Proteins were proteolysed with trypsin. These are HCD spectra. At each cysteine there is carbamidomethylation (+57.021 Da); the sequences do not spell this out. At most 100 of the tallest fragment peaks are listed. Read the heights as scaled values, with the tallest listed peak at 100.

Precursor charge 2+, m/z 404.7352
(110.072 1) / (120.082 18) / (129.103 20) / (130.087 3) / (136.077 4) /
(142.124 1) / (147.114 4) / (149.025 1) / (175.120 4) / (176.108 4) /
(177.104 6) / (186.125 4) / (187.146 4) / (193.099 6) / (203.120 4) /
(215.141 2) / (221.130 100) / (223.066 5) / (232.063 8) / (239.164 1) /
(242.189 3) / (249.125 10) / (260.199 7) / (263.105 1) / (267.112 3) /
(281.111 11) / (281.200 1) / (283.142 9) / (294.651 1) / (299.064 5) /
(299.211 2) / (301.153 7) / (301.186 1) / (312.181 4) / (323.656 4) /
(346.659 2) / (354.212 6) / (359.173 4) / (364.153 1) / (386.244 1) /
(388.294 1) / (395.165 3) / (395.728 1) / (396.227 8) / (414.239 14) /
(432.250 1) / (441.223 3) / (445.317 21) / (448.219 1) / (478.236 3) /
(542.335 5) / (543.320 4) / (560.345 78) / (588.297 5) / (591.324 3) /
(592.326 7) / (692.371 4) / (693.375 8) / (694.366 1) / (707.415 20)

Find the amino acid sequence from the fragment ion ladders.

The precursor ion (m/z 404.7352, charge 2+) has a neutral mass of 807.456 Da.

Stepping through the y ions from the C-terminus, beginning from water plus a proton (19.018):
y1 147.114: +128.096 = K
y2 260.199: +113.085 = L/I
y3 388.294: +128.095 = K
y4 445.317: +57.023 = G
y5 560.345: +115.028 = D
y6 707.415: +147.070 = F
Final y -> MH+: 101.05 = T

b series, N-terminal end first, starting from the mass of a proton (1.007):
b2 249.125: +248.118 = possibly F + T (order not shown)
b3 364.153: +115.028 = D

Match: TFDGKLK, calculated mass 807.449 Da. The steps do not tell L from I, so the letters chosen there are not shown by the ladders.

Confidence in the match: 99%
Fragment ions: 147.114 -> y1; 260.199 -> y2; 388.294 -> y3; 445.317 -> y4; 560.345 -> y5; 707.415 -> y6; 354.212 -> y6 2+; 249.125 -> b2; 364.153 -> b3; 129.103 -> y1-H2O; 130.087 -> y1-NH3; 242.189 -> y2-H2O; 542.335 -> y5-H2O; 543.320 -> y5-NH3; 221.130 -> a2; 395.728 -> parent-H2O 2+; 186.125 -> int(GK); 263.105 -> int(FD); 299.211 -> int(GKL); 301.153 -> int(DGK); 414.239 -> int(DGKL); 448.219 -> int(FDGK); 120.082 -> Imm-F